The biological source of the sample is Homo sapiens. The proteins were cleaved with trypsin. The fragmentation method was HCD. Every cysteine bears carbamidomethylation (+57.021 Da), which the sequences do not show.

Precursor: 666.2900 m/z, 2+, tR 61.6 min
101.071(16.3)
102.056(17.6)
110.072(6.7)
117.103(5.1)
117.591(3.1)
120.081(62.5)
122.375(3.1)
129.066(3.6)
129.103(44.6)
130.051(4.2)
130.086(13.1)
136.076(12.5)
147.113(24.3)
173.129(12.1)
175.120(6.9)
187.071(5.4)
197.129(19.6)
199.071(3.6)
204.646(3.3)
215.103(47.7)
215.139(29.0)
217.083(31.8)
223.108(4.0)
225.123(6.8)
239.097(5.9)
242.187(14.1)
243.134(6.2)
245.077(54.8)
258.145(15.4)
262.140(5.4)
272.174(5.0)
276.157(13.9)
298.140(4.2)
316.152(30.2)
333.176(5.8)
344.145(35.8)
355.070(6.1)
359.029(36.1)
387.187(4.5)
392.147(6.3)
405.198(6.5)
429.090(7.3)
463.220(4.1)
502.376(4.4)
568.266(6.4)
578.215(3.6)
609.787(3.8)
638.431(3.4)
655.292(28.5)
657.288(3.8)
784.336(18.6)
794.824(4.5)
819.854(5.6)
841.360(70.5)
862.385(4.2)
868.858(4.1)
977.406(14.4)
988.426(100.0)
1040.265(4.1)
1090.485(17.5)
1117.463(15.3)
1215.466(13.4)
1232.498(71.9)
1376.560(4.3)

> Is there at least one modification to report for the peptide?
Yes. Mods: deamidation on N2.

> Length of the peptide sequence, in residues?
The peptide is 11 residues long.

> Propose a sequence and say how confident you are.
VN[Deamidated]EFGESYEEK, confident, 99%

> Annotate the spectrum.
102.056 Imm-E, 120.081 Imm-F, 129.103 y1-H2O+, 130.086 y1-NH3+, 136.076 Imm-Y, 147.113 y1+, 187.071 int GE, 199.071 int ES-H2O, 215.103 b2+, 217.083 int ES, 245.077 int N[Deamidated]E, 258.145 y2-H2O+, 276.157 y2+, 316.152 a3+, 344.145 b3+, 387.187 y3-H2O+, 392.147 int N[Deamidated]EF, 405.198 y3+, 568.266 y4+, 655.292 y5+, 784.336 y6+, 841.360 y7+, 988.426 y8+, 1117.463 y9+, 1215.466 y10-NH3+, 1232.498 y10+

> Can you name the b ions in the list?
b2 and b3.

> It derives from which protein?
Lipid scramblase CLPTM1L (CLPTM1L, Q96KA5), residues 520 to 530.